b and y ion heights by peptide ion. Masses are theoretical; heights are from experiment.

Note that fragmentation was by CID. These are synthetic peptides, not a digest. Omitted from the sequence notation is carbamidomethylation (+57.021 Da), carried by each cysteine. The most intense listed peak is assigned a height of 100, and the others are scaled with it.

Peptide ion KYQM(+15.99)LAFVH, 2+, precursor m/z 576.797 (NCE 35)
237.129	3	y4^2
255.145	12	y2
284.133	1	b4^2
292.166	7	b2
367.189	1	y6^2
376.194	2	b6^2
402.214	18	y3
420.224	4	b3
431.218	2	y7^2
473.251	10	y4
499.262	1	b8^2
512.750	13	y8^2
567.260	37	b4
586.335	4	y5
680.344	6	b5
733.370	11	y6
751.381	20	b6
861.429	9	y7
898.449	24	b7
997.518	100	b8
1024.492	25	y8

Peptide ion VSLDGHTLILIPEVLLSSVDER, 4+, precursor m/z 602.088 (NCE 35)
175.119	3	y1
187.108	6	b2
210.098	1	y3^2
300.192	3	b3
303.148	1	y5^2
304.162	22	y2
305.153	4	b6^2
346.664	5	y6^2
355.677	4	b7^2
403.206	13	y7^2
412.219	10	b8^2
415.219	10	b4
419.188	6	y3
459.748	15	y8^2
468.761	23	b9^2
472.240	10	b5
509.282	19	y9^2
518.257	14	y4
525.303	52	b10^2
573.804	75	y10^2
581.845	75	b11^2
605.289	1	y5
609.299	5	b6
622.330	100	y11^2
630.372	9	b12^2
645.370	13	y17^3
664.377	26	y18^3
678.872	23	y12^2
692.321	61	y6
702.720	21	y19^3
710.347	9	b7
735.414	37	y13^2
744.427	41	b14^2
769.425	48	y21^3
791.956	18	y14^2
805.405	28	y7
823.431	9	b8
848.498	6	y15^2
857.511	4	b16^2
901.027	7	b17^2
918.489	10	y8
936.515	8	b9
944.543	2	b18^2
967.552	1	y17^2
1017.557	5	y9
1049.599	25	b10
1051.591	3	b20^2
1053.576	1	y19^2
1110.118	1	y20^2
1146.600	1	y10
1162.683	15	b11
1243.653	1	y11
1356.737	1	y12

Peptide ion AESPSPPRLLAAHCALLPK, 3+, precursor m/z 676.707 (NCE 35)
201.087	7	b2
244.166	15	y2
271.189	2	y5^2
288.119	9	b3
351.204	2	y6^2
357.250	7	y3
385.172	1	b4
411.709	2	b8^2
419.734	11	y7^2
455.252	6	y8^2
468.251	3	b9^2
470.334	2	y4
472.204	7	b5
524.793	4	b10^2
541.371	16	y5
547.313	3	y10^2
560.311	6	b11^2
569.257	3	b6
595.830	6	b12^2
603.855	36	y11^2
701.401	17	y6
730.432	1	y13^2
744.375	8	b14^2
836.435	21	b16^2
838.460	14	y7
871.001	100	y16^2
909.497	7	y8
914.517	93	y17^2
935.495	2	b9
941.504	2	b18^2
979.038	1	y18^2
980.535	6	y9
1048.579	3	b10
1093.619	2	y10
1119.616	3	b11
1190.653	3	b12
1206.703	1	y11
1327.712	1	b13
1362.804	1	y12

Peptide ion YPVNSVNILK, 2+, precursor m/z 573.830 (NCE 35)
260.197	7	y2
261.123	16	b2
337.216	1	y6^2
360.192	10	b3
373.281	3	y3
474.235	4	b4
487.324	8	y4
492.298	100	y9^2
561.267	1	b5
586.392	6	y5
660.335	2	b6
673.424	18	y6
774.378	6	b7
787.467	62	y7
886.536	50	y8
887.462	25	b8
983.588	14	y9
1000.546	7	b9

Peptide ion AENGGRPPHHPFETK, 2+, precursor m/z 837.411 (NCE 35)
248.160	1	y2
341.667	1	b7^2
372.151	1	b4
377.203	1	y3
429.173	1	b5
458.723	1	b9^2
524.271	5	y4
527.252	5	b10^2
545.277	1	y9^2
575.779	2	b11^2
585.274	34	b6
621.324	64	y5
623.328	2	y10^2
649.313	5	b12^2
651.839	1	y11^2
680.349	2	y12^2
682.327	1	b7
713.834	41	b13^2
737.371	19	y13^2
758.383	9	y6
764.358	14	b14^2
779.379	1	b8
801.892	1	y14^2
895.442	2	y7
916.438	31	b9
992.495	1	y8
1053.497	100	b10
1089.548	26	y9
1150.550	1	b11
1245.649	1	y10
1297.619	2	b12
1302.670	1	y11
1359.692	1	y12
1426.661	3	b13
1473.735	1	y13

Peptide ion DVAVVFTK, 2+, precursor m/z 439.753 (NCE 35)
147.113	1	y1
215.103	32	b2
248.160	1	y2
286.140	11	b3
297.186	1	y5^2
332.705	1	y6^2
382.239	1	y7^2
385.208	13	b4
395.229	4	y3
484.277	4	b5
494.297	20	y4
593.366	16	y5
631.345	1	b6
664.403	100	y6
732.393	1	b7

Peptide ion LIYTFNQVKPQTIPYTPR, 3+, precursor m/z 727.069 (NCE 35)
227.175	4	b2
272.172	1	y2
317.171	5	y5^2
373.219	1	y3
373.713	1	y6^2
390.239	4	b3
424.237	1	y7^2
488.267	1	y8^2
491.286	4	b4
536.793	21	y9^2
554.313	1	b9^2
600.840	26	y10^2
602.840	1	b10^2
633.336	53	y5
638.355	4	b5
650.375	17	y11^2
666.869	2	b11^2
714.404	7	y12^2
717.393	4	b12^2
746.420	2	y6
752.398	2	b6
771.425	33	y13^2
773.935	8	b13^2
844.960	27	y14^2
847.467	4	y7
880.456	4	b7
895.483	36	y15^2
975.526	1	y8
977.015	100	y16^2
979.525	13	b8
1033.557	1	y17^2
1072.579	4	y9
1107.620	10	b9
1200.674	1	y10
1204.672	1	b10
1299.742	1	y11
1332.731	1	b11
1433.779	1	b12
1546.863	2	b13

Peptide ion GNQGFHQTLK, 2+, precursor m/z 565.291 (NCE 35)
172.072	3	b2
260.197	6	y2
300.130	5	b3
313.685	1	y5^2
321.143	1	b6^2
357.152	45	b4
361.245	12	y3
385.172	1	b7^2
387.219	3	y6^2
415.730	3	y7^2
435.696	1	b8^2
479.759	20	y8^2
489.303	22	y4
492.238	6	b9^2
504.220	5	b5
536.780	26	y9^2
626.362	42	y5
641.279	22	b6
769.338	14	b7
773.430	100	y6
830.452	66	y7
870.385	10	b8
958.510	8	y8
983.469	31	b9

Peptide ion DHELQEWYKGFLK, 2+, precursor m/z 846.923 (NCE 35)
253.093	6	b2
260.197	2	y2
378.226	1	y6^2
382.136	14	b3
407.265	3	y3
464.287	9	y4
471.266	1	y7^2
495.220	6	b4
551.235	1	b8^2
592.382	6	y5
615.283	3	b9^2
623.278	6	b5
656.358	2	y10^2
717.328	7	b11^2
720.880	8	y11^2
752.321	14	b6
755.445	12	y6
773.870	11	b12^2
789.409	100	y12^2
938.400	12	b7
941.524	11	y7
1070.567	12	y8
1101.464	12	b8
1198.625	11	y9
1229.559	3	b9
1286.580	2	b10
1311.710	13	y10
1433.648	4	b11
1440.752	7	y11
1546.733	5	b12

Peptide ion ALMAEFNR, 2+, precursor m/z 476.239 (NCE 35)
175.119	3	y1
185.128	28	b2
283.140	1	y4^2
289.162	7	y2
316.169	21	b3
318.659	1	y5^2
384.179	91	y6^2
387.206	23	b4
436.230	31	y3
440.721	7	y7^2
516.249	19	b5
565.273	42	y4
636.310	77	y5
663.317	6	b6
767.350	100	y6
777.360	4	b7
880.435	1	y7

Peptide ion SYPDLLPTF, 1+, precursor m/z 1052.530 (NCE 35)
348.155	1	b3
364.187	16	y3
463.182	1	b4
477.271	11	y4
576.266	7	b5
590.355	1	y5
689.350	100	b6
705.382	1	y6
786.403	3	b7
802.435	57	y7
887.451	9	b8
965.498	1	y8